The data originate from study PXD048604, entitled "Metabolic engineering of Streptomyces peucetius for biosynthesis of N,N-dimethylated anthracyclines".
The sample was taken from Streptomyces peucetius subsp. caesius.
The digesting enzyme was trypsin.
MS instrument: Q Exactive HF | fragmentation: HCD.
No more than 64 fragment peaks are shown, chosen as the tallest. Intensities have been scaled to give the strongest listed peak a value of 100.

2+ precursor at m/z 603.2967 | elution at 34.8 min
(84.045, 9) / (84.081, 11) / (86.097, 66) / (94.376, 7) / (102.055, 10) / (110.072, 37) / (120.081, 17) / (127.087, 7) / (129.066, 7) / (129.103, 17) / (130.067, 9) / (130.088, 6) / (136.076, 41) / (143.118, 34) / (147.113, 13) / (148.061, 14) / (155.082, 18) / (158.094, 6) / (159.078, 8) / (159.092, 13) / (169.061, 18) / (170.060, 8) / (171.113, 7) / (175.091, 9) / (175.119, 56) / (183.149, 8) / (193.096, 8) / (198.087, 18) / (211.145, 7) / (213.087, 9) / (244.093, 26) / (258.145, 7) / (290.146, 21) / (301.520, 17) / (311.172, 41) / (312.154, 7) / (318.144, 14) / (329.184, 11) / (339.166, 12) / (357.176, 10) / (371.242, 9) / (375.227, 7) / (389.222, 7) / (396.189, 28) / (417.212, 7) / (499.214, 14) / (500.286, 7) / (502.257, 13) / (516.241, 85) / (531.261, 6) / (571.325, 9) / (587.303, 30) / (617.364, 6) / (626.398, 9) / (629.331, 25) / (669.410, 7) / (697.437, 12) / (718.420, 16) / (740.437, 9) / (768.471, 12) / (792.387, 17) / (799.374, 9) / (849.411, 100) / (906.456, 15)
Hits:
* EGGIGYIPEDR [confident]
Elemental formula: C52H80N14O19 | Calculated monoisotopic mass: 1204.5724 Da | Matched intensity: 55% | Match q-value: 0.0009 | Protein's organism: Streptomyces peucetius | Precursor neutral mass: 1204.579 Da
Matched peaks: 84.045 = imm. E-18 | 86.097 = imm. L/I | 102.055 = a1 | 136.076 = imm. Y | 143.118 = internal GI-28 | 158.094 = y1-17 | 159.078 = a2 | 169.061 = b2-18 | 171.113 = internal GI | 175.119 = y1 | 183.149 = internal IP-28 | 211.145 = internal IP | 244.093 = b3 | 290.146 = y2 | 329.184 = a4 | 339.166 = b4-18 | 357.176 = b4 | 396.189 = b5-18 | 499.214 = y4-17 | 516.241 = y4 | 629.331 = y5 | 792.387 = y6 | 849.411 = y7